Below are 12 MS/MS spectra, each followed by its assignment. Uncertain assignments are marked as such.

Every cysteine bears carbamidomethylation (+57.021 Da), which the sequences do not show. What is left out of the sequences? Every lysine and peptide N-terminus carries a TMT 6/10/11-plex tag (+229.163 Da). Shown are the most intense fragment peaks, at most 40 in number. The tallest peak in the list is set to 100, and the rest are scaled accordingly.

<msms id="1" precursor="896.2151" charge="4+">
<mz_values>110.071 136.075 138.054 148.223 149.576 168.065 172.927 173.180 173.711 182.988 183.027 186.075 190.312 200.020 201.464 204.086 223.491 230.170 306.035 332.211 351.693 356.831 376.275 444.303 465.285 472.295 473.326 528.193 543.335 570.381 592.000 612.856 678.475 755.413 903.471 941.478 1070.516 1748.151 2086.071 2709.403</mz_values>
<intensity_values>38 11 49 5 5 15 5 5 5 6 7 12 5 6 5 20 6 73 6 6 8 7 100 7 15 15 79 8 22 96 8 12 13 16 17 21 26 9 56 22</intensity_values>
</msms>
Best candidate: LEAPDADELPKGEFDPGQDTYQHPPK (very likely)
Precursor mass error: +0.5 ppm
Share of listed intensity explained: 69%
Protein match: Aconitate hydratase, mitochondrial (ACO2, Q99798)
Protein positions: 524-549
Protein's organism: Homo sapiens
Marked peaks:
ion	m/z
immonium H	110.071
immonium Y	136.075
whole tag	230.170
y1	376.275
a2	444.303
b2	472.295
y2	473.326
internal PDADE	528.193
b3	543.335
y3	570.381
b5	755.413
internal PKGEFD	903.471
b7	941.478
b8	1070.516
b15	2086.071

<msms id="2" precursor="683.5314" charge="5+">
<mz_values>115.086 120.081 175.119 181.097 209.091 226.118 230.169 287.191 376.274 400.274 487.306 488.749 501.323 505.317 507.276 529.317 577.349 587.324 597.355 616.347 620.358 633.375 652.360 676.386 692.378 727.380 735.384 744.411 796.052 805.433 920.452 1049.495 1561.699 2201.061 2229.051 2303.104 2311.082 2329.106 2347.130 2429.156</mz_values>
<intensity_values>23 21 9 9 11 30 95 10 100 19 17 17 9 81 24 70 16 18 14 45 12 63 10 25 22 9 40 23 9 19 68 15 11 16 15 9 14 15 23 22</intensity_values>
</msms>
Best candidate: GIEFEDESS(+79.97)DRDARPALETQPQQEK (toss-up) or GIEFEDES(+79.97)SDRDARPALETQPQQEK (long shot) or GIEFEDESSDRDARPALET(+79.97)QPQQEK (long shot)
Protein match: Soluble lamin-associated protein of 75 kDa (FAM169A, Q9Y6X4)
Protein positions: 391-415
Protein's organism: Homo sapiens
Marked peaks for the first candidate:
ion	m/z
immonium F	120.081
internal QP	226.118
whole tag	230.169
b1	287.191
y1	376.274
b2	400.274
y2-H2O	487.306
a3	501.323
y2	505.317
b3	529.317
y3-NH3	616.347
y3	633.375
b4	676.386
y4-NH3	744.411
b5	805.433
b6	920.452
b7	1049.495
b18-H3PO4	2229.051
y18-H2O	2347.130

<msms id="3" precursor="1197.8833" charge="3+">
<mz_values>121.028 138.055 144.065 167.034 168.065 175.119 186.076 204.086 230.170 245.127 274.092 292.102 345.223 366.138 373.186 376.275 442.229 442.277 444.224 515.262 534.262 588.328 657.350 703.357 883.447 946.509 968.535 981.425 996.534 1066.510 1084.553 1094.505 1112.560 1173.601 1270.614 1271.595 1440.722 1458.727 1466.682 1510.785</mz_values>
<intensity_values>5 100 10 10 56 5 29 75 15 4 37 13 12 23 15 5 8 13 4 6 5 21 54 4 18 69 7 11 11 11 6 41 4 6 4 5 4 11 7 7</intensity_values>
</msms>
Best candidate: RSDS(+79.97)PEIPFQAAAGPSDGLDASS(+79.97)PGNSFVGLR (likely) or RSDS(+79.97)PEIPFQAAAGPSDGLDAS(+79.97)SPGNSFVGLR (long shot)
Protein match: TP53-binding protein 1 (TP53BP1, Q12888)
Protein positions: 1459-1490
Protein's organism: Homo sapiens
Marked peaks for the first candidate:
ion	m/z
y1	175.119
whole tag	230.170
y3	345.223
internal PFQ	373.186
b6-H3PO4++	442.229
internal PFQA	444.224
internal PFQAA	515.262
b3	588.328
b4-H3PO4	657.350
b6-H3PO4	883.447
y9	946.509
b6	981.425
b7-H3PO4	996.534
a7	1066.510
b7	1094.505
y12-H3PO4	1173.601
y15-H3PO4	1458.727
b10	1466.682
b12-H3PO4	1510.785

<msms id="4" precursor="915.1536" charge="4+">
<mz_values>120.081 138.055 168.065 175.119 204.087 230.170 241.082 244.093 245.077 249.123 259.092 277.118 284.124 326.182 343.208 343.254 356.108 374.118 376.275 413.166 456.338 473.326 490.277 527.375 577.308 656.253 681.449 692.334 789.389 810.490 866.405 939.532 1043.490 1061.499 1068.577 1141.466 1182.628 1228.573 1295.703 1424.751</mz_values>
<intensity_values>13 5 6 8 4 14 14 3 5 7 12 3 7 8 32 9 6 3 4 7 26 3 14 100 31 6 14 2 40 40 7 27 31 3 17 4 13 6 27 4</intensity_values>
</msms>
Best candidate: ILAPGEEENLEFEEDEEEGGAGAGS(+79.97)PDSFPAR (near certain)
Precursor mass error: -0.8 ppm
Share of listed intensity explained: 95%
Protein match: Axin interactor, dorsalization-associated protein (AIDA, Q96BJ3)
Protein positions: 120-151
Protein's organism: Homo sapiens
Marked peaks:
ion	m/z
immonium F	120.081
y1	175.119
whole tag	230.170
internal EE-H2O	241.082
internal EN	244.093
internal ED	245.077
internal EF-CO	249.123
internal EE	259.092
internal EF	277.118
internal PGE	284.124
y3-NH3	326.182
y3	343.208
b1	343.254
internal EED-H2O	356.108
internal EED	374.118
internal PGEE	413.166
b2	456.338
y4	490.277
b3	527.375
y5	577.308
internal PGEEEN	656.253
b5	681.449
y6	692.334
y7	789.389
b6	810.490
b7	939.532
y11-H3PO4	1043.490
b8	1068.577
y11	1141.466
b9	1182.628
y14-H3PO4	1228.573
b10	1295.703
b11	1424.751

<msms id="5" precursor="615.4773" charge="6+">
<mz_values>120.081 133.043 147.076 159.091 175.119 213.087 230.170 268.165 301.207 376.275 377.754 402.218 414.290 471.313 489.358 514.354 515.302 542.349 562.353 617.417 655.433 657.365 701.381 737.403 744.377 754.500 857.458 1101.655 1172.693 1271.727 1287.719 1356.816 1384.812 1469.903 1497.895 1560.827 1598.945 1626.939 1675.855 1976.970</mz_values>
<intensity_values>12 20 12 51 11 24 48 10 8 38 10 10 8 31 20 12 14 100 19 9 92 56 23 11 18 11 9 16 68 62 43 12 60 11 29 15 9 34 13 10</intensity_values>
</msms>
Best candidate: ALGALVDSCAPGLCPDWDSWDASKPVTNAR (near certain)
Precursor mass error: -0.7 ppm
Share of listed intensity explained: 62%
Protein match: Filamin-A (FLNA, P21333)
Protein positions: 197-226
Protein's organism: Homo sapiens
Marked peaks:
ion	m/z
immonium C(cam)	133.043
immonium W	159.091
y1	175.119
internal PD	213.087
whole tag	230.170
internal PGL	268.165
b1	301.207
b2	414.290
b3	471.313
a4	514.354
b4	542.349
b5	655.433
y6	657.365
y11++	737.403
b6	754.500
y8	1101.655
y9	1172.693
y10	1287.719
y12	1560.827
y13	1675.855
y15	1976.970

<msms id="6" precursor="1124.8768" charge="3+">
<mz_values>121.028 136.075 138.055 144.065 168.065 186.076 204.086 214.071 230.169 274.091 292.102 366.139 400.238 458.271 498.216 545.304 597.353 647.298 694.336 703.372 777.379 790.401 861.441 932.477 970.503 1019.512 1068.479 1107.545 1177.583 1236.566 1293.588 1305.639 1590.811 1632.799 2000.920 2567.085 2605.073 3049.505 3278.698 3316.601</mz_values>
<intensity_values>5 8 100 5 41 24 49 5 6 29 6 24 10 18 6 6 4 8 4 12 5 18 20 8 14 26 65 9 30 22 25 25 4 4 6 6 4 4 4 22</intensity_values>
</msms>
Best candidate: TS(+79.97)PVTASDPAGPSYAAATLQASSAASSASPVSR (likely) or T(+79.97)SPVTASDPAGPSYAAATLQASSAASSASPVSR (long shot)
Protein match: DNA repair protein XRCC1 (XRCC1, P18887)
Protein positions: 198-230
Protein's organism: Homo sapiens
Marked peaks for the first candidate:
ion	m/z
immonium Y	136.075
whole tag	230.169
b2-H3PO4	400.238
y4	458.271
b2	498.216
y5	545.304
b4	694.336
y7	703.372
b5-H2O	777.379
y8	790.401
y9	861.441
y10	932.477
b8-H3PO4	970.503
y11	1019.512
b8	1068.479
y13	1177.583
b10	1236.566
b11	1293.588
y14	1305.639
y17	1590.811

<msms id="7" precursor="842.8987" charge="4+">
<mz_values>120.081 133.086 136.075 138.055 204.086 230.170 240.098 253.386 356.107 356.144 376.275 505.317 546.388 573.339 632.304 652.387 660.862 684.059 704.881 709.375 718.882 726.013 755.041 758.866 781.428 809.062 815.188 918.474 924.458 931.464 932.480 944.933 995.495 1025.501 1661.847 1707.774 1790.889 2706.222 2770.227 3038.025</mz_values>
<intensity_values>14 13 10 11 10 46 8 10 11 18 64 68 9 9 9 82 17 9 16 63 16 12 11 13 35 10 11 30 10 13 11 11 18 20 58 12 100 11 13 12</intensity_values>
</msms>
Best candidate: SFGTRPLSSGFS(+79.97)PEEAQQQDEEFEK (toss-up) or S(+79.97)FGTRPLSSGFSPEEAQQQDEEFEK (long shot) or SFGTRPLSS(+79.97)GFSPEEAQQQDEEFEK (long shot) or SFGTRPLS(+79.97)SGFSPEEAQQQDEEFEK (long shot)
Protein match: 182 kDa tankyrase-1-binding protein (TNKS1BP1, Q9C0C2)
Protein positions: 976-1000
Protein's organism: Homo sapiens
Marked peaks for the first candidate:
ion	m/z
immonium F	120.081
whole tag	230.170
internal PEE	356.144
y1	376.275
y2	505.317
y8-H2O++	632.304
y3	652.387
y4	781.428
b16-H3PO4++	931.464
b15++	944.933
b17-H3PO4++	995.495
y6	1025.501
b14-H3PO4	1661.847
b15-H3PO4	1790.889

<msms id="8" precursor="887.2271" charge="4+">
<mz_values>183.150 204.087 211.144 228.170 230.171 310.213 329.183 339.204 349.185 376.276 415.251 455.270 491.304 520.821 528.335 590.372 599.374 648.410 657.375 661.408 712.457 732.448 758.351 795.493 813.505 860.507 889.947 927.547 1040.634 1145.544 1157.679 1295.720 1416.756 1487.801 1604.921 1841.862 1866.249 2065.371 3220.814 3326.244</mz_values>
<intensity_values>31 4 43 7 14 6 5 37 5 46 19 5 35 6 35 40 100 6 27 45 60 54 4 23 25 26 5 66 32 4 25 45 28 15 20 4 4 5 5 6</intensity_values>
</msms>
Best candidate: NAIAITNISSSDAPLQPLVSS(+79.97)PSLQAAVDK (very likely) or NAIAITNISSSDAPLQPLVS(+79.97)SPSLQAAVDK (long shot)
Precursor mass error: -0.1 ppm
Share of listed intensity explained: 84%
Protein match: Stromal membrane-associated protein 1 (SMAP1, Q8IYB5)
Protein positions: 132-161
Protein's organism: Homo sapiens
Marked peaks for the first candidate:
ion	m/z
internal PL-CO	183.150
internal PL	211.144
whole tag	230.171
internal PLV	310.213
internal ITN	329.183
internal PLQ	339.204
y1	376.276
b2	415.251
y2	491.304
b3	528.335
y3	590.372
b4	599.374
internal PLQPLV	648.410
y4	661.408
b5	712.457
y5	732.448
b6-H2O	795.493
b6	813.505
y6	860.507
b7	927.547
b8	1040.634
y9	1157.679
b12	1416.756
b13	1487.801

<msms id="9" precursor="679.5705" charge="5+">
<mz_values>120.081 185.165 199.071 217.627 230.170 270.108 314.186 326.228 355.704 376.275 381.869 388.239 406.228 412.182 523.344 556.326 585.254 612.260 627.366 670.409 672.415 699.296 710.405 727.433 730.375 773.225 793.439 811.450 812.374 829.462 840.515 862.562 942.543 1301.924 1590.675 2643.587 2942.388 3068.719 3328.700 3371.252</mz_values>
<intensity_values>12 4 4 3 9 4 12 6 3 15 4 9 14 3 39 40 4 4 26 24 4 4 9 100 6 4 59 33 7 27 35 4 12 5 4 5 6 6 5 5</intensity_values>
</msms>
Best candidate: TGPAATTLPDGAAAESLVESSEVAVIGFFK (very likely)
Precursor mass error: +1.2 ppm
Share of listed intensity explained: 69%
Protein match: Protein disulfide-isomerase (P4HB, P07237)
Protein positions: 133-162
Protein's organism: Homo sapiens
Marked peaks:
ion	m/z
immonium F	120.081
whole tag	230.170
internal PDG	270.108
y4-NH3++	355.704
y1	376.275
b2	388.239
internal PDGAA	412.182
y2	523.344
b4	556.326
b5	627.366
y3	670.409
b6-H2O	710.405
y4	727.433
b7-H2O	811.450
b7	829.462
y5	840.515
b8	942.543

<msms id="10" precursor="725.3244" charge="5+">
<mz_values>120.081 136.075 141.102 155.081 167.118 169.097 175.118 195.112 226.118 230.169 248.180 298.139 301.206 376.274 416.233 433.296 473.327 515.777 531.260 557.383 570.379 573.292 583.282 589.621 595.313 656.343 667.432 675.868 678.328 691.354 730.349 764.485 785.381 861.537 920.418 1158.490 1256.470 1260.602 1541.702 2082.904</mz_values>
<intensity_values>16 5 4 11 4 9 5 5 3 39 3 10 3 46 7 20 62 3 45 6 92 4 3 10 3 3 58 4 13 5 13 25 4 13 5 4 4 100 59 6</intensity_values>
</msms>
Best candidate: ADDFPVRDDPS(+79.97)DVT(+79.97)DEDEGPAEPPPPPK (near certain)
Precursor mass error: +0.4 ppm
Share of listed intensity explained: 86%
Protein match: Rab-like protein 6 (RABL6, Q3YEC7)
Protein positions: 586-613
Protein's organism: Homo sapiens
Marked peaks:
ion	m/z
immonium F	120.081
internal PA-CO	141.102
internal GP	155.081
internal PP-CO	167.118
internal PA	169.097
internal PP	195.112
internal GPA	226.118
whole tag	230.169
internal PAE	298.139
b1	301.206
y1	376.274
b2	416.233
y2	473.327
b7++	515.777
b3	531.260
y3	570.379
b8++	573.292
internal PVRDD	583.282
y4	667.432
b4	678.328
y5	764.485
y6	861.537
b9	1260.602
b12-H3PO4	1541.702

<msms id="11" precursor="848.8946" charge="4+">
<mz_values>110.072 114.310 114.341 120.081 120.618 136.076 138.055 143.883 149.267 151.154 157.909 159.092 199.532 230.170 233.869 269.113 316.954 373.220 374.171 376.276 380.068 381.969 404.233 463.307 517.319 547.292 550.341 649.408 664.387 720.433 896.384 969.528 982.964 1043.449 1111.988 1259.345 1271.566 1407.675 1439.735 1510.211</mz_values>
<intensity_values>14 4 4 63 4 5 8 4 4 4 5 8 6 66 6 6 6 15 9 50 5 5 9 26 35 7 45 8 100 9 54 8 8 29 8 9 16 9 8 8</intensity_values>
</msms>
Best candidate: SSLFPFEDAFLDDSHGDQALS(+79.97)SGLSSPTR (long shot) or SSLFPFEDAFLDDSHGDQALSS(+79.97)GLSSPTR (long shot) or SSLFPFEDAFLDDSHGDQALSSGLSS(+79.97)PTR (long shot)
Marked peaks for the first candidate:
ion	m/z
immonium H	110.072
immonium F	120.081
whole tag	230.170
y3	373.220
internal PFE	374.171
b2	404.233
b3	517.319
b4	664.387
y21-H2O++	1111.988
b27-H3PO4++	1510.211

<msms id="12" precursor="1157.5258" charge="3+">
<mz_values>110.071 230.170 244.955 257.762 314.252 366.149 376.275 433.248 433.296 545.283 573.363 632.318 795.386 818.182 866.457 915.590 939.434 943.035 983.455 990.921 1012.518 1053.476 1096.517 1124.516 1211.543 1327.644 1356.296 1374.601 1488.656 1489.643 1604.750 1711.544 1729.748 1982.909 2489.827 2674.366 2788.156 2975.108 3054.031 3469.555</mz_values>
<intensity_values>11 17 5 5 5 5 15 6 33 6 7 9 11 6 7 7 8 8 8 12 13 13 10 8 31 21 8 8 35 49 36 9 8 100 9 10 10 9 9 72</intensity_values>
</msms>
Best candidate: SGGNSYGSGGASYNPGSHGGYGGGSGGGSSYQGK (very likely)
Precursor mass error: -0.2 ppm
Share of listed intensity explained: 63%
Protein match: Interleukin enhancer-binding factor 3 (ILF3, Q12906)
Protein positions: 816-849
Protein's organism: Homo sapiens
Marked peaks:
ion	m/z
immonium H	110.071
whole tag	230.170
y1	376.275
y2	433.296
b4	545.283
b5	632.318
b6	795.386
b8	939.434
y20-NH3++	983.455
b20++	990.921
y8	1012.518
b10	1053.476
a11	1096.517
b11	1124.516
b12	1211.543
y13	1327.644
b13	1374.601
b14	1488.656
y16	1604.750
b17	1729.748
y20	1982.909

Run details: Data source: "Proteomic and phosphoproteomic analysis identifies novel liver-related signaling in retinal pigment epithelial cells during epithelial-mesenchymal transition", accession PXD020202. Sample species: Homo sapiens. The study examines early signaling and protein abundance changes during epithelial-mesenchymal transition of human induced pluripotent stem cell-derived retinal pigment epithelium monolayers. EMT was induced by enzymatic dissociation or by co-treatment with TGF-beta and TNF-alpha, and the proteome and phosphoproteome were measured at 1 hour and 12 hours. Ten samples were multiplexed with TMT 10-plex. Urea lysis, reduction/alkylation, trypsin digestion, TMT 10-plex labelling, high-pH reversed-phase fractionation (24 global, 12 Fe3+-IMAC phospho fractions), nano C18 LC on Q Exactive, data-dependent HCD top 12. Digestion: trypsin. Spectra from Q Exactive. The peak lists were processed by MaxQuant, which moves fragments of known charge to their 1+ m/z.